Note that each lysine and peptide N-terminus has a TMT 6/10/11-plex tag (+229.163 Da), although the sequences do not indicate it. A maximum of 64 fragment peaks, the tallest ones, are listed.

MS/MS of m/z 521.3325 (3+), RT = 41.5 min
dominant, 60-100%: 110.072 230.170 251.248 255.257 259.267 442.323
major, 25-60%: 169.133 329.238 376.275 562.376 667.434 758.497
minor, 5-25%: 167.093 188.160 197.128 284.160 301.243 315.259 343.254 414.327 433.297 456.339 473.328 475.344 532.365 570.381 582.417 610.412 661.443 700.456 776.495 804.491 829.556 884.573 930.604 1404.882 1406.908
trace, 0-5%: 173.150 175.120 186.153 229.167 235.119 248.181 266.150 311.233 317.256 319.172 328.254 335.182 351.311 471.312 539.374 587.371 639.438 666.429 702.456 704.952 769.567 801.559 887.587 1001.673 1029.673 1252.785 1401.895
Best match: VIPAGHPVSVK
Assignment confidence: 99%
Alternatives: none close
Calculated mass: 1560.9757 Da; Precursor mass error: -0.0 ppm; Matched intensity: 58%; Bonds covered: 10 of 10; Protein match: Cupin type-1 domain-containing protein (KIW84_056125, A0A9D5AGJ1); Neutral mass: 1560.976 Da; Peptide ends: one end was not made by the enzyme; Order taken from the database: none
Assignments: 110.072 (imm. H), 169.133 (internal PV-CO), 197.128 (internal PV), 230.170 (tag ion), 235.119 (internal HP), 266.150 (internal PVS-H2O), 284.160 (internal PVS), 301.243 (a1), 329.238 (b1), 376.275 (y1), 414.327 (a2), 442.323 (b2), 475.344 (y2), 539.374 (b3), 562.376 (y3), 582.417 (a4), 610.412 (b4), 639.438 (a5), 661.443 (y4), 667.434 (b5), 758.497 (y5), 776.495 (a6), 804.491 (b6)

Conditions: The sample originates from Lathyrus oleraceus subsp. oleraceus. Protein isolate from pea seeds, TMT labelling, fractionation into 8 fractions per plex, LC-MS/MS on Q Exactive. The proteins were cleaved with trypsin. Acquisition instrument: Q Exactive.